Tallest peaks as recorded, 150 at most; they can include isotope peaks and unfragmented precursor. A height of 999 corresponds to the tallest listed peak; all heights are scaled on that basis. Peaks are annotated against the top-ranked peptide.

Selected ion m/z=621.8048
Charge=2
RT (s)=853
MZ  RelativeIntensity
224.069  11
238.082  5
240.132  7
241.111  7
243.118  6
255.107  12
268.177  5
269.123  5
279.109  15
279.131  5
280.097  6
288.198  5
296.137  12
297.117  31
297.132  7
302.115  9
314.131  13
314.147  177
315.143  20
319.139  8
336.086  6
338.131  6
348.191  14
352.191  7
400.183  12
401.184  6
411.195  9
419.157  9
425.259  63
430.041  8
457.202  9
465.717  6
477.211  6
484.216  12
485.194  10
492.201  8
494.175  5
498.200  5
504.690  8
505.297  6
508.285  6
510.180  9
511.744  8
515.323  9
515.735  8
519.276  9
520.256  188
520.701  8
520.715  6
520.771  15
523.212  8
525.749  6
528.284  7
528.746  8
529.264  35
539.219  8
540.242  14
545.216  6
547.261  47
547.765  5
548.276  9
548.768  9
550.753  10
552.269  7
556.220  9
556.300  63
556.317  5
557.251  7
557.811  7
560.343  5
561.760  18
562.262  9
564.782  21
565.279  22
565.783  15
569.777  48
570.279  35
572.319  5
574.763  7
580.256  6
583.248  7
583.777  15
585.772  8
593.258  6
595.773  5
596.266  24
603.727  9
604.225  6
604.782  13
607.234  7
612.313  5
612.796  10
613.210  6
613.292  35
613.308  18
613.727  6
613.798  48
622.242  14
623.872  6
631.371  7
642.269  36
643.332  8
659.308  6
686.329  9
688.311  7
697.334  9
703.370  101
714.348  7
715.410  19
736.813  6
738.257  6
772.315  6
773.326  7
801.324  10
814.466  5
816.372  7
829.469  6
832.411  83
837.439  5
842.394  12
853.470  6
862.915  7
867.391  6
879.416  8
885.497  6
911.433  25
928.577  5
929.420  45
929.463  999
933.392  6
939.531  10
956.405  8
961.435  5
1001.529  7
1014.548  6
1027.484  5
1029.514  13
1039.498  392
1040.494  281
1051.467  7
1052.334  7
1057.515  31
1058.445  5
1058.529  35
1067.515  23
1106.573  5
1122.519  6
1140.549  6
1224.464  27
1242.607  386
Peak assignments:
* 288.198 = y2
* 425.259 = y3
* 556.300 = y4
* 703.370 = y5
* 352.191 = y5 2+
* 832.411 = y6
* 929.463 = y7
* 1057.515 = y8
* 529.264 = y8 2+
* 564.782 = y9 2+
* 314.147 = b3
* 411.195 = b4
* 540.242 = b5
* 1039.498 = y8-H2O
* 520.256 = y8-H2O 2+
* 296.137 = b3-H2O
* 297.117 = b3-NH3
* 523.212 = b5-NH3
* 801.324 = b7-NH3
* 1051.467 = b9-NH3
* 525.749 = b9-H2O 2+
* 612.796 = precursor-H2O 2+
* 613.292 = precursor-NH3 2+
* 1242.607 = precursor
* 545.216 = internal EFMH
* 642.269 = internal PEFMH
* 565.279 = y9 2+ iso1
* 565.783 = y9 2+ iso2
* 613.798 = precursor-NH3 2+ iso1
* 1040.494 = y8-H2O iso1
Ranked matches:
1. NAQPEFMHLR 0.99
Modified residues: none
Monoisotopic mass: 1241.5975 Da
Explained intensity: 72%
Bond coverage: 8 of 9
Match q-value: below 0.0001
Protein match: Tetratricopeptide TPR_2 repeat protein (Amuc_0025, B2UL83)
Residues: 761-770

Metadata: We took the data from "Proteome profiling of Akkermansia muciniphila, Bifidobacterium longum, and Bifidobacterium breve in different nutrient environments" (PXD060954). Organism of origin: Akkermansia muciniphila ATCC BAA-835. Experimental condition: strain: ATCC BAA-835; treatment: monoculture; medium: BHI base medium; material: cell pellet; time: 24 h. Digestion enzyme: trypsin. Instrument used: timsTOF Pro.